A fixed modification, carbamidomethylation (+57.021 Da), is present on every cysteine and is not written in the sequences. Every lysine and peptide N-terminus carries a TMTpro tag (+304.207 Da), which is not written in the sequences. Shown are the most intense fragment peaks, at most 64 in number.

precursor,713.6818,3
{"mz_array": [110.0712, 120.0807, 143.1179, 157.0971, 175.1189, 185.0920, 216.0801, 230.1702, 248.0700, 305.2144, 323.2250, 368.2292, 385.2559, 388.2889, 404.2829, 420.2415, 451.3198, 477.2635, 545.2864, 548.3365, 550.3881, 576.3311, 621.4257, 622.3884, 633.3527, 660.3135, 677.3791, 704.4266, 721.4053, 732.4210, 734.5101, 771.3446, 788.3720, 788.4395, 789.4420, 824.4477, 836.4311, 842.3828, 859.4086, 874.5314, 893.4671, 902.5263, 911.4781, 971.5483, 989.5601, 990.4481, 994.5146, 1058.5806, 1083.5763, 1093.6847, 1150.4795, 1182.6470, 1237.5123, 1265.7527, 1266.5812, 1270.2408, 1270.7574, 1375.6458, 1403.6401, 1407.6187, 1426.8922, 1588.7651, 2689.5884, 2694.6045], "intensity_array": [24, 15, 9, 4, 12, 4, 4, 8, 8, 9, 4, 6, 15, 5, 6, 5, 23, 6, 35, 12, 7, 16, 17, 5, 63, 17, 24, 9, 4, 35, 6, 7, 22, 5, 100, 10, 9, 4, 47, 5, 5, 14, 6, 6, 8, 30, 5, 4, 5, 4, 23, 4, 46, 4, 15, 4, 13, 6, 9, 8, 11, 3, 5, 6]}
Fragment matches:
m/z 175.1189: y1
m/z 385.2559: y3
m/z 545.2864: y4
m/z 660.3135: y5
m/z 788.3720: y6
m/z 859.4086: y7
m/z 990.4481: y8
m/z 1150.4795: y9
m/z 1237.5123: y10
m/z 1407.6187: y12
m/z 420.2415: b1
m/z 477.2635: b2
m/z 576.3311: b3
m/z 633.3527: b4
m/z 732.4210: b5
m/z 789.4420: b6
m/z 902.5263: b7
m/z 989.5601: b8
m/z 368.2292: y3-NH3
m/z 771.3446: y6-NH3
m/z 842.3828: y7-NH3
m/z 971.5483: b8-H2O
m/z 548.3365: a3
m/z 704.4266: a5
m/z 874.5314: a7
m/z 157.0971: internal GV
m/z 248.0700: internal SC
m/z 305.2144: whole tag
Proposed peptide: DGVGVGISCMAQDCPLR (confidence 99%)
Monoisotopic mass: 2138.0243 Da | Precursor mass error: -0.4 ppm | Share of listed intensity explained: 66% | Bond coverage: 15 of 16 | Protein match: E3 ubiquitin-protein ligase ARIH2 (Arih2, A0A8I6A0Y1) | Position in protein: 178-194

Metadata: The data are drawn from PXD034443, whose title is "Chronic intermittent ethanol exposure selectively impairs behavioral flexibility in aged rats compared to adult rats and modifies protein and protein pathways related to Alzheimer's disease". Sampled organism(s): Rattus norvegicus. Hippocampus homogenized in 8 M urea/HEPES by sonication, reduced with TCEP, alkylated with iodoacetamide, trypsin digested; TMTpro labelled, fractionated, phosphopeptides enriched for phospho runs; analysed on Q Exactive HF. The sample: material: hippocampus; time: young adult (8 weeks old at start); tmt mix: ethanol gavage and water gavage rats; fraction: 20. Digest: trypsin. Source instrument: Q Exactive HF.